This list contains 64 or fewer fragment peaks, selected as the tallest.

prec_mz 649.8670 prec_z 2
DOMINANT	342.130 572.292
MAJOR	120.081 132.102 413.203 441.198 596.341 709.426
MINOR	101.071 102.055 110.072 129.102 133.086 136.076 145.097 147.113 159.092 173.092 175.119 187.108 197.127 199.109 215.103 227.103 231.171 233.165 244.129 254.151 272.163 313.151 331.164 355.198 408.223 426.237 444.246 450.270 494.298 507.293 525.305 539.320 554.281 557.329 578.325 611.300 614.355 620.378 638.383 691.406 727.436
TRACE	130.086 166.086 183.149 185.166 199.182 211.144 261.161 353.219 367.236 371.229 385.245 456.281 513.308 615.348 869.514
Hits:
  TAASLLGLPEDVL (0.99)
Mods: none
Protein: Unconventional myosin-XIX (MYO19, Q96H55)
Location: 333-345
Taxon: Homo sapiens
Cleavage: one end was not made by the enzyme
Residues whose order the peaks leave open: T1-A2, P9-D11
Fragment annotation: y1 at 132.102, y2 at 231.171, y5 at 572.292, b2 at 173.092, b3 at 244.129, b4 at 331.164, b5 at 444.246, b6 at 557.329, b7 at 614.355, b8 at 727.436, y5-H2O at 554.281, b4-H2O at 313.151, b5-H2O at 426.237, b6-H2O at 539.320, b7-H2O at 596.341, b8-H2O at 709.426, a2 at 145.097, internal-ASL-H2O at 254.151, internal-ASL at 272.163, internal-PED at 342.130, internal-SLLG at 371.229, internal-ASLL at 385.245, internal-PEDV at 441.198, imm(E) at 102.055

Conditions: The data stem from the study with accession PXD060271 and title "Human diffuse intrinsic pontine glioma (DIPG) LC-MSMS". Organism: Homo sapiens. The protein sample was treated with trypsin for digestion. MS2 spectra: HCD, acquired on Q Exactive HF.